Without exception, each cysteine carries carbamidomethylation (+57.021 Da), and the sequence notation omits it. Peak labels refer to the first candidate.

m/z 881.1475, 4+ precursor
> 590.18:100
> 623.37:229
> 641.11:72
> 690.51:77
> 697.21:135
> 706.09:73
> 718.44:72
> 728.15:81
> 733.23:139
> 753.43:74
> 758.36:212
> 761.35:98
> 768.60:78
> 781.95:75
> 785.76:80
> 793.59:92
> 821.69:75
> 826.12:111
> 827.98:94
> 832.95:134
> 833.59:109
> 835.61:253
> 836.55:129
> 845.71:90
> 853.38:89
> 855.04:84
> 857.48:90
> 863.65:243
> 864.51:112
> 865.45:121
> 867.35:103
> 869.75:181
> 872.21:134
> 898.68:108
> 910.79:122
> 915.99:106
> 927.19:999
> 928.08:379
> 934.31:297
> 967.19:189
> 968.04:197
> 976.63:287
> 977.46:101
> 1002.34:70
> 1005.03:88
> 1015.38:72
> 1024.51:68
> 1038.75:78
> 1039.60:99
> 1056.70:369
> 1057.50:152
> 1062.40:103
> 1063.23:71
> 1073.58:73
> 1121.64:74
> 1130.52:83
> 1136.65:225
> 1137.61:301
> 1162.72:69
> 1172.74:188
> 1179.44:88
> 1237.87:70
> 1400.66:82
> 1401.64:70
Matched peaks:
- b(10)++ or y(10)++, 590.18
- y(5)+, 623.37
- y(11)++, 641.11
- y(20)+++, 758.36
- y(14)++, 768.60
- y(21)+++, 781.95
- b(13)++, 785.76
- y(7)+, 793.59
- y(15)++, 832.95
- b(14)++, 835.61
- b(15)-H2O++, 855.04
- b(7)+, 865.45
- b(23)+++, 872.21
- y(16)++, 898.68
- y(17)++, 927.19
- b(25)+++, 934.31
- y(18)++, 976.63
- b(27)+++, 1005.03
- y(19)++, 1056.70
- b(29)+++, 1062.40
- b(20)++, 1121.64
- y(20)++, 1136.65
- b(10)+ or y(10)+, 1179.44
- b(25)++, 1400.66
Peptide candidates:
  GFCHLYSGQEACCVGMEAAITRDDAVITAYR: very high
Modified residues: only the fixed ones
Elemental formula: C148H229N43O49S4
Calculated mass: 3520.5632 Da
Matched intensity: 48%
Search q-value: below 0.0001
Neutral mass: 3520.561 Da
Order taken from the database: G1-S7, G8-E10, A18-I20, T21-D23, T28-A29, Y30-R31

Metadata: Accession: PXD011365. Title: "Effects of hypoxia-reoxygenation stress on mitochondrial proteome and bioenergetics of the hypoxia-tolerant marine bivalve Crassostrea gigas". Source species: Magallana gigas. Sample details: material: gill mitochondria; extract: phosphoprotein-enriched mitochondrial proteins. The protease here was trypsin. Fragment tolerance: 0.5 m/z.